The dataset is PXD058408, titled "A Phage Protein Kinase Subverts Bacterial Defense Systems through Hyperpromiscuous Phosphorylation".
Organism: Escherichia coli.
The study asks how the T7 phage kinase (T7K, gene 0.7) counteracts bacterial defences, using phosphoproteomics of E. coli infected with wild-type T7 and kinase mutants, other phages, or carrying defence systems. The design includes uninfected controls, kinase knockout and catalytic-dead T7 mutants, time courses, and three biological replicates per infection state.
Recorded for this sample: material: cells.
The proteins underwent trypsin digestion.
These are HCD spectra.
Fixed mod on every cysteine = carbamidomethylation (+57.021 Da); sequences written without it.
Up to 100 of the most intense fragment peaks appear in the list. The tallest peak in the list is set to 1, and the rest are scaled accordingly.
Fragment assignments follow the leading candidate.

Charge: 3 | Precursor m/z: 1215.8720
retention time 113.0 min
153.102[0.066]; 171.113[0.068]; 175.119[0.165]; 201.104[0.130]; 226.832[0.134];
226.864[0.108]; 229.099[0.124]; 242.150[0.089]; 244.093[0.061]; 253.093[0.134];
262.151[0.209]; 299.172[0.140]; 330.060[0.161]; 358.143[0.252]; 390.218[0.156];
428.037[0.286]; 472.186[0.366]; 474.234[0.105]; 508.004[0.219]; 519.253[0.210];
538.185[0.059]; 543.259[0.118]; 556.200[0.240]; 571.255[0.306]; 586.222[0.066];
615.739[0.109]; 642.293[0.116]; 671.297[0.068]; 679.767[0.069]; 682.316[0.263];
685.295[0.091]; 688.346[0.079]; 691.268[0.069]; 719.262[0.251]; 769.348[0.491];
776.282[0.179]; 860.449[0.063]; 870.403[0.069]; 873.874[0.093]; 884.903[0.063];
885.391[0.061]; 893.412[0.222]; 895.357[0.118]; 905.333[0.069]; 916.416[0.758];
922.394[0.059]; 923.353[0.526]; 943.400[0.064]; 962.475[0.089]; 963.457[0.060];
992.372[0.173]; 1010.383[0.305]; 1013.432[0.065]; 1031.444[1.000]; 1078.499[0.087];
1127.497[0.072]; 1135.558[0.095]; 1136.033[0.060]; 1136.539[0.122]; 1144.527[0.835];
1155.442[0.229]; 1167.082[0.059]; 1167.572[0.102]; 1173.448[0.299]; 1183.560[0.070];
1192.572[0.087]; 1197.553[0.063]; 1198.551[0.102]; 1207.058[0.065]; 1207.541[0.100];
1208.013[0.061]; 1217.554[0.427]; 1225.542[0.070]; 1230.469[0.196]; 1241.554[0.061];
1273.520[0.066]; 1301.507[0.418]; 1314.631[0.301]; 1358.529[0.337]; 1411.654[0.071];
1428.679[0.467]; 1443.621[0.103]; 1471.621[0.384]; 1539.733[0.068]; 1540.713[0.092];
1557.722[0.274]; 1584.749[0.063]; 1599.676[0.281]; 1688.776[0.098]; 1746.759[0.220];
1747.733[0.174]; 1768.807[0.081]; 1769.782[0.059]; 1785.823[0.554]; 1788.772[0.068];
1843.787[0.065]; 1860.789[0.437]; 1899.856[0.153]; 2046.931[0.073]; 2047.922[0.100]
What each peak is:
175.119	y1
262.151	y2
519.253	y4
682.316	y5
769.348	y6
916.416	y7
1031.444	y8
1144.527	y9
1314.631	y11
1428.679	y12
1557.722	y13
1688.776	y14
1785.823	y15
893.412	y15++
1899.856	y16
2046.931	y17
253.093	b2
556.200	b5
719.262	b6
776.282	b7
923.353	b8
1010.383	b9
1173.448	b10
1230.469	b11
615.739	b11++
1301.507	b12
1358.529	b13
679.767	b13++
1471.621	b14
1599.676	b15
873.874	b16++
1860.789	b17
1013.432	y8-H2O
1127.497	y9-NH3
1197.553	y10-H2O
1411.654	y12-NH3
884.903	y15-NH3++
1136.033	y19-NH3++
538.185	b5-H2O
992.372	b9-H2O
1155.442	b10-H2O
691.268	a6
895.357	a8
1273.520	a12
1443.621	a14
171.113	int GL
201.104	int PM-CO
229.099	int PM
242.150	int LQ
244.093	int EN
299.172	int GLQ
358.143	int PME
472.186	int NPME
571.255	int PMENV
642.293	int PMENVA
1136.539	y19-NH3++ M+1
2047.922	y17 M+1
Proposed peptide: HDTSDYGFSYGAGLQFNPMENVALDFSYEQSR
Conf.: almost certain
Molecular formula: C161H225N41O55S
Matched intensity: 75%
Cleavages seen: 26 of 31
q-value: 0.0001
Protein match: Outer membrane protein X (ompX, P0A919)
Order taken from the database: H1-D2, T3-D5, V22-A23, E29-Q30